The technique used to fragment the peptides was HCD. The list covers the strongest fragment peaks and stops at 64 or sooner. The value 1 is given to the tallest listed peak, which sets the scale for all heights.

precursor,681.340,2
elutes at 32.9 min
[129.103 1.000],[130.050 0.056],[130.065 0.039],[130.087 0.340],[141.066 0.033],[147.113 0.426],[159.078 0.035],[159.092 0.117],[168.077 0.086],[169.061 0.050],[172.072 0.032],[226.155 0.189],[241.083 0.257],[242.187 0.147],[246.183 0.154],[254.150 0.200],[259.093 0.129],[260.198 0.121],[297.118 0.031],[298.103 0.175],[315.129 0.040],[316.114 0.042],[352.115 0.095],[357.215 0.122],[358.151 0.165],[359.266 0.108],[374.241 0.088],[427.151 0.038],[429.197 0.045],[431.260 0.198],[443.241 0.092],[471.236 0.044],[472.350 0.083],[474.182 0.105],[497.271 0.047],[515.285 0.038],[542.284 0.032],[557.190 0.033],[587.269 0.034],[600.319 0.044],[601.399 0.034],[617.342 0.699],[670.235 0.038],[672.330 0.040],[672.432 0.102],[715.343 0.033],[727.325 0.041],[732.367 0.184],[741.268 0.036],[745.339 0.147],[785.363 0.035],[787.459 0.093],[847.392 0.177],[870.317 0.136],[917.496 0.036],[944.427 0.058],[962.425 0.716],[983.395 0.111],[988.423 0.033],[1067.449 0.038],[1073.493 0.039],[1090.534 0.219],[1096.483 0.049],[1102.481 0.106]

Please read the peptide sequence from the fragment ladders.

From precursor m/z 681.340 and charge 2+, the neutral mass comes to 1360.665 Da.

y ladder, starting at 19.018 for water plus a proton, read from the C-terminus:
y1 147.113: +128.095 = K
y2 260.198: +113.085 = L/I
y3 374.241: +114.043 = N
y4 431.260: +57.019 = G
y5 617.342: +186.082 = W
y6 732.367: +115.025 = D
y7 847.392: +115.025 = D
y8 962.425: +115.033 = D
Spacing between the final y ion and MH+: 399.25 = a gap (residues unknown)

From the N-terminus, the b series, with one proton (1.007) as its origin:
b2 159.078: +158.071 = a gap consistent with A + S, or G + T
b(n) 515.285: +356.207 = a gap (residues unknown)
b(n) 745.339: +230.054 = perhaps D + D
b(n) 1102.481: +357.142 = a gap (residues unknown)
MH+ minus water minus the last b ion: 241.18 = a gap consistent with K + L/I

Given the precursor mass, the b ion at 159.078 and the y ion at 962.425 break bonds that are 241.18 apart: a gap consistent with K + L/I

Result: [158.071][241.18]DDDWGNLK, incomplete where a mass is shown. Leu and Ile weigh the same, so both are written L.

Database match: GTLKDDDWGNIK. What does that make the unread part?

The gap of 158.071 is GT, calculated 158.069.
The gap of 241.18 is LK, calculated 241.179.
Peptide mass: 1360.662 Da (calculated).

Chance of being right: 99%
Peak assignments: 129.10 (y1-H2O); 962.43 (y8); 617.34 (y5); 147.11 (y1); 130.09 (y1-NH3); 254.15 (b3-H2O); 431.26 (y4); 732.37 (y6); 847.39 (y7); 358.15 (WGN internal); 242.19 (y2-H2O); 745.34 (b7); 357.22 (y3-NH3); 260.20 (y2); 159.09 (immonium W); 1102.48 (b10); 474.18 (KDDD internal); 374.24 (y3); 497.27 (b5-H2O); 471.24 (WGNI internal); 600.32 (y5-NH3); 727.33 (b7-H2O); 672.33 (parent-H2O^2); 1073.49 (y9-NH3); 515.29 (b5); 159.08 (b2); 141.07 (b2-H2O); 715.34 (y6-NH3); 172.07 (GN internal)